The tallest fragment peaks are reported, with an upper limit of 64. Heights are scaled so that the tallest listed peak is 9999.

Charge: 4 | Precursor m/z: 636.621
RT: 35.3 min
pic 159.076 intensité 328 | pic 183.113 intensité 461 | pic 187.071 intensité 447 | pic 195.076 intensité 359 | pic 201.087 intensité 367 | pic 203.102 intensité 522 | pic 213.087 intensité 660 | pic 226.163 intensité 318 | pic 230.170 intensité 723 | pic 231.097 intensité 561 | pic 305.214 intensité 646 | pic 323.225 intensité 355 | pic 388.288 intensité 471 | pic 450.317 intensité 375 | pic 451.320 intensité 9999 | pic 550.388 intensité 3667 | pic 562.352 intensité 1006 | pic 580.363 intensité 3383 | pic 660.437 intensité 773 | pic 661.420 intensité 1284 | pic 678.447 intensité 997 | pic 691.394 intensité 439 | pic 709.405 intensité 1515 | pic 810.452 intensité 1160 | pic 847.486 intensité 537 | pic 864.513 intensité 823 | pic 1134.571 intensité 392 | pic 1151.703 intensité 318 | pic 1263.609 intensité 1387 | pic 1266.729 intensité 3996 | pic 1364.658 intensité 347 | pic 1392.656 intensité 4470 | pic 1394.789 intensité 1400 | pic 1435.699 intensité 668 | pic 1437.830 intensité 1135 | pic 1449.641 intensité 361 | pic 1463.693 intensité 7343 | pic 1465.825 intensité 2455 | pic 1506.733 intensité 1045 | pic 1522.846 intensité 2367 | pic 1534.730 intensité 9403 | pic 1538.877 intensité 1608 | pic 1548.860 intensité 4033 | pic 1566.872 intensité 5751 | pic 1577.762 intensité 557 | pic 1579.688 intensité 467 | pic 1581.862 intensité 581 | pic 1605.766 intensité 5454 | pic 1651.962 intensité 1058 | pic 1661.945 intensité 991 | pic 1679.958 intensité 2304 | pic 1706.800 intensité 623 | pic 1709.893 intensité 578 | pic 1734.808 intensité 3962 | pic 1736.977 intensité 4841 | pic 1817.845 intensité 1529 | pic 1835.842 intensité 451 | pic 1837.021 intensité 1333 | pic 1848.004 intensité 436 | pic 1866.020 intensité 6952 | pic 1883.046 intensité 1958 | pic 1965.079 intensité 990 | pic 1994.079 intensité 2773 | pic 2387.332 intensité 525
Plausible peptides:
1. (tmtpro)-RK(tmtpro)EEDQATLGEQVK(tmtpro), firm
Elemental formula: C91[13C]21H190N24[15N]6O35
Monoisotopic mass: 2542.4537 Da
Explained intensity: 52%
Bonds covered: 10 of 13
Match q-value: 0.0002
Observed mass: 2542.455 Da
Peak assignments: 451.320 y1+ | 1866.020 b11+ | 1566.872 b8+ | 1736.977 b10+ | 1548.860 b8-H2O+ | 1266.729 b5+ | 550.388 y2+ | 1994.079 b12+ | 1465.825 b7+ | 1679.958 b9+ | 1538.877 a8+ | 1394.789 b6+ | 661.420 y3-NH3+ | 1437.830 a7+ | 1651.962 a9+ | 562.352 int. K(tmtpro)E | 678.447 y3+ | 1661.945 b9-H2O+ | 864.513 y5+ | 660.437 y3-H2O+ | 305.214 tag ion | 847.486 y5-NH3+ | 187.071 int. GE | 691.394 int. K(tmtpro)EE | 1848.004 b11-H2O+ | 159.076 int. GE-CO | 1151.703 b4+ | 226.163 y1++

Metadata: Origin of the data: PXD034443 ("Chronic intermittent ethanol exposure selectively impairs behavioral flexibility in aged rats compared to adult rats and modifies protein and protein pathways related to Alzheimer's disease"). Sample from Rattus norvegicus. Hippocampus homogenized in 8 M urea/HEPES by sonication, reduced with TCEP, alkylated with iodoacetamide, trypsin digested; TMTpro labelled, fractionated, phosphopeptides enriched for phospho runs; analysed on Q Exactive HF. Recorded for this sample: material: hippocampus; time: young adult (8 weeks old at start); tmt mix: ethanol gavage and water gavage rats; fraction: 24. The enzyme used for digestion was trypsin. Instrument | Q Exactive HF.